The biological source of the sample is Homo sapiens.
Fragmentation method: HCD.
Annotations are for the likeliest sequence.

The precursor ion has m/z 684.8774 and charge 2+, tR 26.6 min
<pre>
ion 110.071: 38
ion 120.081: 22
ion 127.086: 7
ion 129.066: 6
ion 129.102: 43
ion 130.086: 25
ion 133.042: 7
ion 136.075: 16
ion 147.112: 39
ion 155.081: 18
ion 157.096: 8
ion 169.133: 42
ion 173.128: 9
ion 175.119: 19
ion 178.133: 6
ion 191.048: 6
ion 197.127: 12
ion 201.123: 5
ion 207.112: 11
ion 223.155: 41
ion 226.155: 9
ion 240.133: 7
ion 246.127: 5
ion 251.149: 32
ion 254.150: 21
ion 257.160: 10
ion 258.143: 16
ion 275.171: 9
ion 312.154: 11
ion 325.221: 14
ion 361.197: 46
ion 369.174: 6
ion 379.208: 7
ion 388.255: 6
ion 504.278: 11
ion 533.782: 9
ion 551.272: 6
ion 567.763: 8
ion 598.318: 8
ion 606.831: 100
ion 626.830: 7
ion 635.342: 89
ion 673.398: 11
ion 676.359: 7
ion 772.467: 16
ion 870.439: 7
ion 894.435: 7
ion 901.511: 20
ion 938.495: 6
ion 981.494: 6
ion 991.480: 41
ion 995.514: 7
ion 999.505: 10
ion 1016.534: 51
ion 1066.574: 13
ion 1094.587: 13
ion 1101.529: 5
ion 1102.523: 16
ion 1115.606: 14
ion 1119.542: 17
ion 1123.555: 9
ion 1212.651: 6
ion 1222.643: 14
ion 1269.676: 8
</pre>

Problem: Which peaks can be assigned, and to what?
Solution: 147.112: y1, 275.171: y2, 388.255: y3, 673.398: y5, 772.467: y6, 901.511: y7, 1016.534: y8, 1115.606: y9, 1212.651: y10, 606.831: y10++, 1269.676: y11, 635.342: y11++, 157.096: b2, 254.150: b3, 981.494: b9, 1094.587: b10, 1222.643: b11, 130.086: y1-NH3, 257.160: y2-H2O, 258.143: y2-NH3, 999.505: y8-NH3, 598.318: y10-NH3++, 626.830: y11-NH3++, 129.102: a2, 226.155: a3, 676.359: precursor-NH3++, 127.086: internal GP-CO, 155.081: internal GP, 169.133: internal PV-CO, 197.127: internal PV, 312.154: internal PVD, 369.174: internal GPVD

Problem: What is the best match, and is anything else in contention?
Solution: VGPVDEVRELQK, 99%
Likely co-fragmented peptide: HIQPGAFDTLDR/2 at m/z 685.35, with 175.119: y1, 251.149: b2, 379.208: b3, 504.278: y4, 894.435: y8, 991.480: y9, 1119.542: y10